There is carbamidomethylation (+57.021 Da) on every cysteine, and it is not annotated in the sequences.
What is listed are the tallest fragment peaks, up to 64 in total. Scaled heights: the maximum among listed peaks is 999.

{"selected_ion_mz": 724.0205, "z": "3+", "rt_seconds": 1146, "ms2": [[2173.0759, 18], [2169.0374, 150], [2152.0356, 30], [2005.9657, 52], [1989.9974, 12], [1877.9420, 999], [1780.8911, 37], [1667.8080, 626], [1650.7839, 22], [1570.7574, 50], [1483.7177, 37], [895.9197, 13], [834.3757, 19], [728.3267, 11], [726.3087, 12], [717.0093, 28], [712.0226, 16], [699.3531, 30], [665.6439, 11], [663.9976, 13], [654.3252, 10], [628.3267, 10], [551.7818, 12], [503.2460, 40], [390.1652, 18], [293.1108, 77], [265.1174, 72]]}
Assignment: YEPLPSSFFAGNREELASR (90%)
Chemical formula: C97H144N26O31; Calculated mass: 2169.0491 Da; Mass error: -4.3 ppm; Bond coverage: 6 of 18; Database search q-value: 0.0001; Order not fixed by the main ion series: Y1-E2, S7-F9, A10-R19
Marked peaks: [(551.7818, "y10++"), (1483.7177, "y13+"), (1570.7574, "y14+"), (1667.8080, "y15+"), (1780.8911, "y16+"), (1877.9420, "y17+"), (293.1108, "b2+"), (390.1652, "b3+"), (503.2460, "b4+"), (1650.7839, "y15-NH3+"), (265.1174, "a2+")]

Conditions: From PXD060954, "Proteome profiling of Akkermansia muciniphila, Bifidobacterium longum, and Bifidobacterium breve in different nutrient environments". The biological material was derived from Akkermansia muciniphila ATCC BAA-835. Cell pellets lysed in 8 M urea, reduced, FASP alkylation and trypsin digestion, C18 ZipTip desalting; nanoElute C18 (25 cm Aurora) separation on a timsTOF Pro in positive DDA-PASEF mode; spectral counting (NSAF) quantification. Proteins were digested with trypsin. Source instrument: timsTOF Pro.